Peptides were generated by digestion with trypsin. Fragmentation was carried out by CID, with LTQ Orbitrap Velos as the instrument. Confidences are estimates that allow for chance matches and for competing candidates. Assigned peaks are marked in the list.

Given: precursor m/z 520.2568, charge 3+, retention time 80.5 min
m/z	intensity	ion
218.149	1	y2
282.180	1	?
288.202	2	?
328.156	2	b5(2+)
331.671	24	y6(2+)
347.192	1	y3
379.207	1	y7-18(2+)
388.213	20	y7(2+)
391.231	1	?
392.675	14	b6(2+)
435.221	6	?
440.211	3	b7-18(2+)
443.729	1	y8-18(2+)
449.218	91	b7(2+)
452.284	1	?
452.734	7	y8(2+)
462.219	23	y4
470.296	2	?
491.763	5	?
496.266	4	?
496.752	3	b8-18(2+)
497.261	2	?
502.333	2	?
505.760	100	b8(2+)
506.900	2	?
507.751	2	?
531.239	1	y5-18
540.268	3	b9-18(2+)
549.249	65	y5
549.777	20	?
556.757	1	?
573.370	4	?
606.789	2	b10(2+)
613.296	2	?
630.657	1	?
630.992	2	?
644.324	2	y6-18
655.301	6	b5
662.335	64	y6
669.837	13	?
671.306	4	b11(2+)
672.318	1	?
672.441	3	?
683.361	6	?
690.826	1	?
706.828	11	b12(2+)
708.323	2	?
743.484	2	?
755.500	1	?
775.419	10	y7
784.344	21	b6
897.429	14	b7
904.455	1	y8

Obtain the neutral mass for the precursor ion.
Neutral mass: 1557.749 Da; formula: (m/z − 1.00728) × 3.

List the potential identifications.
1. RYGFMEIISDEAK (confidence 99%)

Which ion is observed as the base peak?
m/z 505.760 is b8(2+): the first 8 residues (RYGFMEII), charge 2+.

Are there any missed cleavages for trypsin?
No cut occurred after R1, so the count is 1.

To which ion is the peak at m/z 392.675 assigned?
Identity of m/z 392.675: b6(2+) - the first 6 residues (RYGFME), charge 2+.

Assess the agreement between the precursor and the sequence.
We calculate m/z 520.2572, so the error is -0.7 ppm.